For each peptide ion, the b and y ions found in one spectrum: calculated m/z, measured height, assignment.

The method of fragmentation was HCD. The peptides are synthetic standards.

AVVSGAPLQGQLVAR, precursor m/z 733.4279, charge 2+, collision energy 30
171.113,230 "b2"
175.119,30 "y1"
246.156,60 "y2"
270.181,80 "b3"
345.224,40 "y3"
357.213,40 "b4"
414.235,50 "b5"
458.309,30 "y4"
485.272,90 "b6"
491.296,350 "y9 2+"
526.814,50 "y10 2+"
582.325,10 "b7"
586.367,20 "y5"
598.841,20 "y12 2+"
643.389,170 "y6"
648.375,10 "y13 2+"
771.447,130 "y7"
884.531,50 "y8"
981.584,999 "y9"
1052.621,80 "y10"
1109.643,170 "y11"
1196.675,270 "y12"
1295.743,70 "y13"

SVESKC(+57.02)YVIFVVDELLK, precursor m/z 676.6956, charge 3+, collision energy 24
147.113,117 "y1"
187.108,183 "b2"
260.197,83 "y2"
316.150,50 "b3"
373.281,33 "y3"
403.182,17 "b4"
408.247,67 "y7 2+"
427.689,100 "b7 2+"
477.223,366 "b8 2+"
481.781,266 "y8 2+"
502.324,67 "y4"
531.277,50 "b5"
533.766,316 "b9 2+"
538.324,117 "y9 2+"
607.300,333 "b10 2+"
617.350,333 "y5"
656.834,166 "b11 2+"
691.308,33 "b6"
706.368,50 "b12 2+"
716.419,999 "y6"
763.882,17 "b13 2+"
813.452,33 "y13 2+"
815.487,766 "y7"
854.371,233 "b7"
856.968,50 "y14 2+"
921.490,216 "y15 2+"
941.487,33 "b16 2+"
953.440,749 "b8"
962.556,932 "y8"
1066.524,433 "b9"
1075.640,283 "y9"
1213.592,83 "b10"

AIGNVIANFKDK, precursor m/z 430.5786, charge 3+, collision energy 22
185.128,110 "b2"
262.140,10 "y2"
418.237,40 "y7 2+"
455.261,20 "b5"
467.771,50 "y8 2+"
524.793,40 "y9 2+"
553.304,999 "y10 2+"
609.846,60 "y11 2+"
651.346,30 "y5"
722.383,110 "y6"
835.467,90 "y7"
934.536,10 "y8"

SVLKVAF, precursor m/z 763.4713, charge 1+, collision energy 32
166.086,130 "y1"
187.108,410 "b2"
300.192,290 "b3"
428.287,220 "b4"
464.287,210 "y4"
527.355,999 "b5"
577.371,80 "y5"
598.392,280 "b6"

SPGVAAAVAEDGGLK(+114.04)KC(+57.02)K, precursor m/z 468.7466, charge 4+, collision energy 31
147.113,100 "y1"
185.092,20 "b2"
242.114,30 "b3"
307.143,60 "y2"
341.182,40 "b4"
407.208,10 "y10 3+"
412.219,80 "b5"
424.245,40 "y6 2+"
435.238,60 "y3"
452.755,230 "y7 2+"
483.256,160 "b6"
510.269,330 "y8 2+"
511.268,70 "y14 3+"
554.293,370 "b7"
574.790,350 "y9 2+"
610.309,999 "y10 2+"
653.362,80 "b8"
659.843,190 "y11 2+"
677.376,60 "y4"
695.361,40 "y12 2+"
766.398,20 "y14 2+"
790.460,30 "y5"
847.482,30 "y6"
904.503,60 "y7"
1019.530,50 "y8"
1148.573,20 "y9"

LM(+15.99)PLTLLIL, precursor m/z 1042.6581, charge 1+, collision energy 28
245.186,30 "y2"
261.127,480 "b2"
358.180,200 "b3"
471.264,340 "b4"
572.311,330 "b5"
685.395,829 "b6"
782.539,460 "y7"
798.479,999 "b7"
911.563,340 "b8"

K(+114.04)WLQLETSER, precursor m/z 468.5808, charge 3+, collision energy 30
175.119,290 "y1"
304.162,110 "y2"
391.194,300 "y3"
429.224,180 "b2"
492.241,999 "y4"
542.309,270 "b3"
621.284,699 "y5"
670.367,390 "b4"
734.368,340 "y6"
783.451,160 "b5"

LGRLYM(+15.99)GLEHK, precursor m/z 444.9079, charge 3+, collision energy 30
147.113,190 "y1"
171.113,20 "b2"
284.172,400 "y2"
292.164,40 "y5 2+"
302.184,40 "b5 2+"
327.214,130 "b3"
365.681,50 "y6 2+"
375.702,30 "b6 2+"
404.213,20 "b7 2+"
413.214,130 "y3"
440.298,80 "b4"
526.298,90 "y4"
581.805,40 "y9 2+"
583.320,599 "y5"
593.805,40 "b10 2+"
603.361,410 "b5"
610.316,999 "y10 2+"
730.355,110 "y6"
750.397,40 "b6"
807.418,180 "b7"
920.502,20 "b8"
1049.545,60 "b9"

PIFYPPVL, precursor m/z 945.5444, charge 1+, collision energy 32
211.144,130 "b2"
231.170,10 "y2"
328.223,110 "y3"
358.213,210 "b3"
425.276,999 "y4"
521.276,50 "b4"
588.339,30 "y5"
618.329,50 "b5"
814.450,10 "b7"

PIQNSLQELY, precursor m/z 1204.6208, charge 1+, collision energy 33
182.081,30 "y1"
211.144,230 "b2"
295.165,20 "y2"
339.203,999 "b3"
453.246,529 "b4"
540.278,699 "b5"
552.266,30 "y4"
653.362,350 "b6"
781.420,380 "b7"
910.463,430 "b8"
1023.547,170 "b9"

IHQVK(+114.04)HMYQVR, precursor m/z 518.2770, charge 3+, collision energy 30
175.119,128 "y1"
251.150,718 "b2"
274.187,26 "y2"
379.209,154 "b3"
402.246,128 "y3"
417.208,154 "y6 2+"
429.241,179 "b6 2+"
478.277,26 "b4"
494.761,77 "b7 2+"
538.277,231 "y7 2+"
565.309,461 "y4"
587.811,359 "y8 2+"
640.322,51 "b9 2+"
651.840,999 "y9 2+"
689.856,26 "b10 2+"
696.350,538 "y5"
720.370,538 "y10 2+"
833.409,282 "y6"
1075.547,77 "y7"
1174.615,26 "y8"